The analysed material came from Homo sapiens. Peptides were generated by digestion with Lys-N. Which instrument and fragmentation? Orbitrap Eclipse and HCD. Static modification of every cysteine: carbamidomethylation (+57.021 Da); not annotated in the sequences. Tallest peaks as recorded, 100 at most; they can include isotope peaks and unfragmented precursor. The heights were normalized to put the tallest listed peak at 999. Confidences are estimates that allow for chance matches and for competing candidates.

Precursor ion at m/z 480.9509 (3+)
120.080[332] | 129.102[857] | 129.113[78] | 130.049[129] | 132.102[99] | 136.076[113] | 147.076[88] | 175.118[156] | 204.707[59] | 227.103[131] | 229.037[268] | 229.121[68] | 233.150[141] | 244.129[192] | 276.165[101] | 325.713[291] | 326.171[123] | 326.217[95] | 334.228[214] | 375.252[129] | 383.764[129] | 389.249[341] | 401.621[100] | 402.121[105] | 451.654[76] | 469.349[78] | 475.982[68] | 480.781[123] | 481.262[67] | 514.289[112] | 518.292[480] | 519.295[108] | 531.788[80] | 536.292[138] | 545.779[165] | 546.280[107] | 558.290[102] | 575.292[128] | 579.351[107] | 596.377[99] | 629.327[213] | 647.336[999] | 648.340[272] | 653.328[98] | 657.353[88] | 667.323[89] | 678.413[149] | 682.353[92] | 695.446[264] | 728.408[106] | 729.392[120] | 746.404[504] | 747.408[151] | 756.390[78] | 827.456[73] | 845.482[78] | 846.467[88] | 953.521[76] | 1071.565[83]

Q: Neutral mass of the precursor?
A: (m/z − 1.00728) × 3 = 1439.831 Da.

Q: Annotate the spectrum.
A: 175.118 is y1; 276.165 is y2; 389.249 is y3; 518.292 is y4; 647.336 is y5; 746.404 is y6; 845.482 is y7; 1071.565 is y9; 536.292 is y9++; 596.377 is b5; 695.446 is b6; 629.327 is y5-H2O; 827.456 is y7-H2O; 579.351 is b5-NH3; 678.413 is b6-NH3; 227.103 is int(PE); 326.171 is int(PEV); 129.113 is imm. R; 519.295 is y4 isotope; 648.340 is y5 isotope; 747.408 is y6 isotope

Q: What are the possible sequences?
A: KLKPEVVEELTR
Reliability: confident, 99%

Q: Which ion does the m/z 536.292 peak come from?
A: Identity of m/z 536.292: y9++ - the last 9 residues (PEVVEELTR), charge 2+.

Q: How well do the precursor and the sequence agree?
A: The expected m/z is 480.9522, making the error -2.7 ppm.

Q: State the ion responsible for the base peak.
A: m/z 647.336 is labelled y5, which refers to the last 5 residues (EELTR), charge 1+.

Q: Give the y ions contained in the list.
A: y1, y2, y3, y4, y5, y6, y7 and y9.